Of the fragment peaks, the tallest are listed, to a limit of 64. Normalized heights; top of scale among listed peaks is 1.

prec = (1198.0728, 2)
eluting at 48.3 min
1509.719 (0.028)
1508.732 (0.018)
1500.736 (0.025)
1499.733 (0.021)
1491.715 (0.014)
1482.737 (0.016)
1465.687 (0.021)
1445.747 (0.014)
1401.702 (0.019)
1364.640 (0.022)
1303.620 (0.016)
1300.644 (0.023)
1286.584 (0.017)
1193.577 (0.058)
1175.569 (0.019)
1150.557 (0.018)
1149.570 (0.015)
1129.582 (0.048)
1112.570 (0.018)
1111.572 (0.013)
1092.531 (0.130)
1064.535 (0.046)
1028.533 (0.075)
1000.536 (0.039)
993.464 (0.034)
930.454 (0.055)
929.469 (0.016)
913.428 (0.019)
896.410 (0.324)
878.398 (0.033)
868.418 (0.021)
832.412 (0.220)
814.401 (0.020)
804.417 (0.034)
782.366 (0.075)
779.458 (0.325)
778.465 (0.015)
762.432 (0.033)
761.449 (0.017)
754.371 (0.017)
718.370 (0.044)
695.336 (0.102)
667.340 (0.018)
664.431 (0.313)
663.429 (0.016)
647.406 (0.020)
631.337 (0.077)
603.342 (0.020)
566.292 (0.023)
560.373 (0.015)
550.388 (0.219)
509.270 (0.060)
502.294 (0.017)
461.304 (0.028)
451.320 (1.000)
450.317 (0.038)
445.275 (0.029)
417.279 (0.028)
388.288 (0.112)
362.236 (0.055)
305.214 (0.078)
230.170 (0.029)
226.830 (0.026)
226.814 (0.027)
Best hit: (tmtpro)-GM(ox)GESNPVTGNTC(triox)DNVK(tmtpro) (probable, 90%)
Chemical formula: C83[13C]14H161N23[15N]4O38S2 | Order not shown by the fragments: G10-N11
Peak assignments:
ion	m/z
intact tag	305.214
b1	362.236
b2-CH4SO	445.275
y1	451.320
b3-CH4SO	502.294
b2	509.270
y2	550.388
b3	566.292
b4-CH4SO	631.337
y3-NH3	647.406
y3	664.431
a4	667.340
b4	695.336
b5-CH4SO	718.370
a5	754.371
y4-H2O	761.449
y4-NH3	762.432
y4	779.458
b5	782.366
b6-CH4SO	832.412
a6	868.418
b6-H2O	878.398
b6	896.410
y5-NH3	913.428
b7-CH4SO	929.469
y5	930.454
b7	993.464
b8-CH4SO	1028.533
a8	1064.535
b8	1092.531
b9-CH4SO	1129.582
b9-H2O	1175.569
b9	1193.577
y9-NH3	1286.584
b11-CH4SO	1300.644
y9	1303.620
b11	1364.640
b12	1465.687
y11	1499.733
y11 isotope	1500.736

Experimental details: The proteins had been digested by trypsin. The experiment used Orbitrap Fusion Lumos as its mass spectrometer.